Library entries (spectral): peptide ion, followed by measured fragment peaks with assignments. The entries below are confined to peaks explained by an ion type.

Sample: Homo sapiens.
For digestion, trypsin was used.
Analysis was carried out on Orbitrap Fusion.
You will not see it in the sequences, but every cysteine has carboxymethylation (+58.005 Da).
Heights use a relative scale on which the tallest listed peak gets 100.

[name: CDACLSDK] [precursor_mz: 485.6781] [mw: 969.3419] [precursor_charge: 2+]
m/z|I(rel)|Ion
129.102|100|y1-18
130.086|51|y1-17
134.027|34|a1
147.113|83|y1
244.130|16|y2-18
262.140|72|y2
277.049|27|b2
349.173|39|y3
462.257|25|y4
623.276|29|y5
694.314|35|y6
809.343|15|y7
ID confidence: 99%

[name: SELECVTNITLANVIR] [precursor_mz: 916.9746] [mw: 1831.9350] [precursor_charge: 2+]
m/z|I(rel)|Ion
175.119|22|y1
217.083|35|b2
228.136|14|int(NI)
243.134|27|int(EL)
330.167|26|b3
501.318|33|y4
572.354|30|y5
685.439|46|y6
786.487|100|y7
899.581|30|y8
1013.619|54|y9
1114.661|100|y10
1213.746|23|y11
1374.751|37|y12
ID confidence: 99%

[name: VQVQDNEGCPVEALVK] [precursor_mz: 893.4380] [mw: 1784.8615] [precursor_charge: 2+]
m/z|I(rel)|Ion
129.102|3|y1-18
130.087|3|y1-17
147.113|8|y1
169.135|3|int(PV-28)
197.129|2|int(PV)
200.140|5|a2
211.109|22|b2-17
228.135|100|b2
244.094|6|int(QD)
246.182|10|y2
326.174|6|int(PVE)
327.205|18|b3
343.162|8|int(VQD)
356.195|6|int(QVQ)
358.138|3|int(QDN)
359.268|8|y3
397.210|6|int(PVEA)
430.305|14|y4
455.265|3|b4
487.183|3|int(QDNE)
510.295|6|int(PVEAL)
559.349|13|y5
570.294|3|b5
609.364|4|int(PVEALV)
667.309|3|b6-17
721.339|6|y13-18^2+
755.470|40|y7
771.366|5|y14-17^2+
779.880|2|y14^2+
796.353|2|b7-17
813.378|3|b7
834.904|4|y15-18^2+
916.483|8|y8
973.507|39|y9
1014.393|2|b9-17
1031.412|5|b9
1084.538|3|y10-18
1102.550|11|y10
1216.594|13|y11
1314.584|3|y12-17
1331.618|19|y12
1442.652|7|y13-17
1459.672|11|y13
1558.742|7|y14
ID confidence: 99%